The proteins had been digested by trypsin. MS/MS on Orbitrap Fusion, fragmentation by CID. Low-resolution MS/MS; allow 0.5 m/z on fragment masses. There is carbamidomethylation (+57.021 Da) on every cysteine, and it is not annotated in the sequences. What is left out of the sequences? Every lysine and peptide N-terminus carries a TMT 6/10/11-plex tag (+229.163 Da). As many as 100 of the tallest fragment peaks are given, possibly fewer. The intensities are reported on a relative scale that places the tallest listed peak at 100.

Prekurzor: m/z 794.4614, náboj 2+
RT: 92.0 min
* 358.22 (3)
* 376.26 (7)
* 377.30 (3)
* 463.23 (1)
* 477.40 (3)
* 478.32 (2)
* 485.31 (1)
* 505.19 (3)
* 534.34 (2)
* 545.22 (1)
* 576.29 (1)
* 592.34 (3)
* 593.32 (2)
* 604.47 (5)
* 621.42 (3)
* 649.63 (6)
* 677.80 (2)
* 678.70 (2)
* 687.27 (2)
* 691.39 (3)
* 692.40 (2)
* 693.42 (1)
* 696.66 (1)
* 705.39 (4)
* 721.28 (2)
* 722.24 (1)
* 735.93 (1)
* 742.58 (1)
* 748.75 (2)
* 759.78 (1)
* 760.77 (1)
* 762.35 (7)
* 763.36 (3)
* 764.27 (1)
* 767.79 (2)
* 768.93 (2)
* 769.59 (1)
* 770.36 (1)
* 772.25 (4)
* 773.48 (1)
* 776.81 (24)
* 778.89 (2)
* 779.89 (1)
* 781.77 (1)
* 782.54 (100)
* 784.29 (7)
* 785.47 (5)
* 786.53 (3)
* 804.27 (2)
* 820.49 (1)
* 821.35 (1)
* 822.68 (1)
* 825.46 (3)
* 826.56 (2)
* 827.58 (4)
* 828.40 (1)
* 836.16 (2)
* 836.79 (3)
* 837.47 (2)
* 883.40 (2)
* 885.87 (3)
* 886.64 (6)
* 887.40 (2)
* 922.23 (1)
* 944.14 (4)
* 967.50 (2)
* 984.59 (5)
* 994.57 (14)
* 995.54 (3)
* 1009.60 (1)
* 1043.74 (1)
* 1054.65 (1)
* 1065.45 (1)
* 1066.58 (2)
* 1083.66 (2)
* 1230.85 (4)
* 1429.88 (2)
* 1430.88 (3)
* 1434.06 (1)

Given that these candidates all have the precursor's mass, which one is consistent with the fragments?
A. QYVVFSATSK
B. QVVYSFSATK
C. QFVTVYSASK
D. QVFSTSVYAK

(C)
Matched b and y ions by option: 6 for A, 5 for B, 16 for C and 6 for D.

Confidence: confident
Marked peaks: [(376.26, "y1"), (621.42, "y4"), (784.29, "y5"), (883.40, "y6"), (984.59, "y7"), (1083.66, "y8"), (1230.85, "y9"), (505.19, "b2"), (705.39, "b4"), (1066.58, "y8-NH3"), (687.27, "b4-H2O"), (477.40, "a2")]